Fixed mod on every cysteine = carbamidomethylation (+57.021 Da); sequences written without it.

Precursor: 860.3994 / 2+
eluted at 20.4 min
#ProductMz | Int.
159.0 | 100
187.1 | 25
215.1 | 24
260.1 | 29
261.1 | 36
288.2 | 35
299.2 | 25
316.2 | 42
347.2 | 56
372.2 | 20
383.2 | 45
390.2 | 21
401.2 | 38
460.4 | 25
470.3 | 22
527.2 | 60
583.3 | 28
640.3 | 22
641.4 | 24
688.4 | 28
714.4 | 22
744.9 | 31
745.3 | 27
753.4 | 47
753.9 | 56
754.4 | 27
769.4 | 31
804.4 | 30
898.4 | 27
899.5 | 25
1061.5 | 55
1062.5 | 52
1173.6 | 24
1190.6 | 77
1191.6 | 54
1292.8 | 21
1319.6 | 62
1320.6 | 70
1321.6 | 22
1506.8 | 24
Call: LTWEEYEELHENK, probability 99%
Elemental formula: C77H110N18O27 | Monoisotopic mass: 1718.7788 Da | Bond coverage: 10 of 12 | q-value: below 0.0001 | Protein: Hydroxymethylglutaryl-CoA synthase (Nmar_0828, A9A5L3) | Taxon: Nitrosopumilus maritimus | Observed mass: 1718.784 Da | Stretches of unproven order: L1-T2, N12-K13
Marked peaks: 159.0 -> W immonium | 187.1 -> a(2) | 215.1 -> b(2) | 261.1 -> y(2) | 372.2 -> y(3)-H2O | 383.2 -> b(3)-H2O | 390.2 -> y(3) | 401.2 -> b(3) | 527.2 -> y(4) | 640.3 -> y(5) | 641.4 -> b(5)-H2O | 753.4 -> y(11)++ | 769.4 -> y(6) | 898.4 -> y(7) | 1061.5 -> y(8) | 1173.6 -> y(9)-NH3 | 1190.6 -> y(9) | 1191.6 -> y(9) isotope | 1319.6 -> y(10)

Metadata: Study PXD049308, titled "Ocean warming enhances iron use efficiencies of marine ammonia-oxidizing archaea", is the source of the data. The sample comes from Nitrosopumilus maritimus SCM1. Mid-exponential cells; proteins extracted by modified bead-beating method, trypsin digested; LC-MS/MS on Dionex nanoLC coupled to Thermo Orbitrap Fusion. Protein digestion was performed with trypsin. The mass spectrometer was Orbitrap Fusion. Expect fragment mass errors of up to 0.5 m/z.